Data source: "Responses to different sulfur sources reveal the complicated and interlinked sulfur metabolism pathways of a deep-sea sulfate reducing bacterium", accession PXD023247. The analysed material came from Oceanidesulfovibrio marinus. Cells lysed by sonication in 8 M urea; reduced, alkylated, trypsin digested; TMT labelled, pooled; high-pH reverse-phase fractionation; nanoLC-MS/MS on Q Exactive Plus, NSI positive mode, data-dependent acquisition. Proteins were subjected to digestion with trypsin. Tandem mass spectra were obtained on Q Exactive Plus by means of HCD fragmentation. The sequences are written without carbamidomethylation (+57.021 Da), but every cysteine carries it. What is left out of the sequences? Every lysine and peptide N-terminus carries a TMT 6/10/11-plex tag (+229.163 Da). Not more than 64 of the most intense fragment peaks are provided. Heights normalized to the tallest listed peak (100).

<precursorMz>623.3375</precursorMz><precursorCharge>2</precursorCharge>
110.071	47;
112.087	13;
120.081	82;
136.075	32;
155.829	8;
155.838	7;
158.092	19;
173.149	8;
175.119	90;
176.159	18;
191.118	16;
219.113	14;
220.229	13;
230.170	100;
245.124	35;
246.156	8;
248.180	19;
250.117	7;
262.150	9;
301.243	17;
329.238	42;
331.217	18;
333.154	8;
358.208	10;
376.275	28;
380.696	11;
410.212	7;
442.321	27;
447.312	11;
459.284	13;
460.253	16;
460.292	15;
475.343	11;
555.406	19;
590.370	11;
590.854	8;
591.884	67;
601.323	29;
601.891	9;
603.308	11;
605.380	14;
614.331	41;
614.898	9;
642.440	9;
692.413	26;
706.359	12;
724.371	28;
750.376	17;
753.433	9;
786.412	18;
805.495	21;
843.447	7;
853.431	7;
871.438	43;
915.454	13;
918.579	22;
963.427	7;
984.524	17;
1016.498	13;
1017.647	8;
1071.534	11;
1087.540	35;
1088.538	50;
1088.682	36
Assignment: TEYTFLSR [99%]
Theoretical neutral mass: 1244.6604 Da; Precursor mass error: +0.0 ppm; Explained intensity: 42%; Bond coverage: 6 of 7; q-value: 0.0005; From protein: Phosphoenolpyruvate-protein phosphotransferase (ptsP, A0A6P1ZKA8); Position in protein: 303-310; Organism: Oceanidesulfovibrio marinus; Measured neutral mass: 1244.660 Da
Identified fragments: 175.119 -> y_1, 262.150 -> y_2, 786.412 -> y_6, 915.454 -> y_7, 331.217 -> b_1, 724.371 -> b_4, 871.438 -> b_5, 984.524 -> b_6, 158.092 -> y_1-NH3, 245.124 -> y_2-NH3, 358.208 -> y_3-NH3, 706.359 -> b_4-H2O, 853.431 -> b_5-H2O, 843.447 -> a_5, 614.331 -> parent-H2O(2+), 112.087 -> imm R-NH3, 120.081 -> imm F, 136.075 -> imm Y, 230.170 -> whole tag